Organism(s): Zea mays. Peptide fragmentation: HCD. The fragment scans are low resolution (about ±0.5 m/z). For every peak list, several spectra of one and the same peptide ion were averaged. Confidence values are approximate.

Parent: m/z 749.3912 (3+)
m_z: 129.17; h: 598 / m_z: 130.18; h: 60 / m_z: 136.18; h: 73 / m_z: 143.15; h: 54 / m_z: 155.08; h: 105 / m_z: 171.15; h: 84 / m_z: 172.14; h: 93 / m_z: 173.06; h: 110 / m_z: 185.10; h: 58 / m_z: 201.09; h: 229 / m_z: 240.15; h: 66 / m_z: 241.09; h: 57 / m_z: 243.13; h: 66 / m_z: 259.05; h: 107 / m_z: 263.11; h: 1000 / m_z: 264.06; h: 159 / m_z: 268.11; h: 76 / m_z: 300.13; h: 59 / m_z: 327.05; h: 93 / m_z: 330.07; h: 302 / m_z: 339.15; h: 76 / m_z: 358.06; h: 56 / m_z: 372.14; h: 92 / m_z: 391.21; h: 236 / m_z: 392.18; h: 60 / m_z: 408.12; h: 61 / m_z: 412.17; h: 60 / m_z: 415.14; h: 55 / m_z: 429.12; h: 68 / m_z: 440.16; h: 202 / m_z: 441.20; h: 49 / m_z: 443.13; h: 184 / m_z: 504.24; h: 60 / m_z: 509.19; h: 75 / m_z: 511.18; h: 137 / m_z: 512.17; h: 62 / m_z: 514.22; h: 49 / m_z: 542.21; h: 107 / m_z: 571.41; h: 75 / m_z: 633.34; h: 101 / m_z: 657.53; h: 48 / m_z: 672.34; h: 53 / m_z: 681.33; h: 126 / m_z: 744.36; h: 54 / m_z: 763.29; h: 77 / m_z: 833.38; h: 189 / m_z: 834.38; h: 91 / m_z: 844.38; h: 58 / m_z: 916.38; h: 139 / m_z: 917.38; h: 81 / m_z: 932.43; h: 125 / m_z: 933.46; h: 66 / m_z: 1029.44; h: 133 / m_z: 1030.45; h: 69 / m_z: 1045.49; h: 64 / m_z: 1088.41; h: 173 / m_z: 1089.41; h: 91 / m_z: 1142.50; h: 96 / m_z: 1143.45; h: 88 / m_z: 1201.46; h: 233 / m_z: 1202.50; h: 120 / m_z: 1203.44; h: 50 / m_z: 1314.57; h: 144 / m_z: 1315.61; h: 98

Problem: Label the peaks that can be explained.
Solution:
263.11 y2
391.21 y3
504.24 y4
633.34 y5
833.38 y7
932.43 y8
1045.49 y9
173.06 b2
327.05 b4
440.16 b5
511.18 b6
681.33 b8
844.38 b9
1088.41 b11
1201.46 b12
1314.57 b13
744.36 y6-H2O
412.17 a5
392.18 y3 M+1
441.20 b5 M+1
512.17 b6 M+1
834.38 y7 M+1
933.46 y8 M+1
1089.41 b11 M+1
1202.50 b12 M+1
1315.61 b13 M+1

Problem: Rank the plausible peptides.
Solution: GDPGIAGLYDELLVAEELKPF
Chance of being right: 99%
Close rivals: none

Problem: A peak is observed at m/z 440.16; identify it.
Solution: Identity of m/z 440.16: b5 - the first 5 residues (GDPGI), charge 1+.

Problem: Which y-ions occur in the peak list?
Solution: y2, y3, y4, y5, y7, y8 and y9.

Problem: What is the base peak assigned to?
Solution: The signal at m/z 263.11 corresponds to y2, namely the last 2 residues (PF), charge 1+.

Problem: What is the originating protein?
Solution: Phosphoenolpyruvate carboxylase 1 (PEP1, P04711), residues 836 to 856.